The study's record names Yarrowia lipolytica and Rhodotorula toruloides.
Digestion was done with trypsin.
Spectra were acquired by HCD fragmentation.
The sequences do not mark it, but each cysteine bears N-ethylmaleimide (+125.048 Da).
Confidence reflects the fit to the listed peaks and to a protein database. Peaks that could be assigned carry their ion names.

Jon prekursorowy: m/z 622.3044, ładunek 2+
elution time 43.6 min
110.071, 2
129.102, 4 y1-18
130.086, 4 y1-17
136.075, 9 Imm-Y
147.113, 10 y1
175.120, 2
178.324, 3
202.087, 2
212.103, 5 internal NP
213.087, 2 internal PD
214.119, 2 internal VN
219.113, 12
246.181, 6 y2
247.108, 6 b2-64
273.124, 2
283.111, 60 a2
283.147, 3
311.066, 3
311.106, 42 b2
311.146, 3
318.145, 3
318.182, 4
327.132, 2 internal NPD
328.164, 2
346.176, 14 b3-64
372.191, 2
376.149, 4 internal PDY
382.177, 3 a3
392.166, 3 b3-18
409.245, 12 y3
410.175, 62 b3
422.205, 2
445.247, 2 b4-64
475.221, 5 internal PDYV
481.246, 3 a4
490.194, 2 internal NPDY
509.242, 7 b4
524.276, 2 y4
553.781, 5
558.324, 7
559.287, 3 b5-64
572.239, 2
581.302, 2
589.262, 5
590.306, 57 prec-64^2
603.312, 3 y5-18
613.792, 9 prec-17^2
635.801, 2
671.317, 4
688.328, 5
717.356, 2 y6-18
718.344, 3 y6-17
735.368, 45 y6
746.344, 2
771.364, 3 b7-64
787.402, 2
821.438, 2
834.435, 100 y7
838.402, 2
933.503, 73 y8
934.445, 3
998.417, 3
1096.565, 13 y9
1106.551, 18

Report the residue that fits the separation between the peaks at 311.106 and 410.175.
The step is 99.069; valine (V) has residue mass 99.068 and matches it.

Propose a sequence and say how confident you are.
M[Oxidation]YVVNPDYVK (99%)

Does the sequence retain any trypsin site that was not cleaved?
Count: 0.

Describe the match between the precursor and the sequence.
With a calculated m/z of 622.3050, the error comes to -1.0 ppm.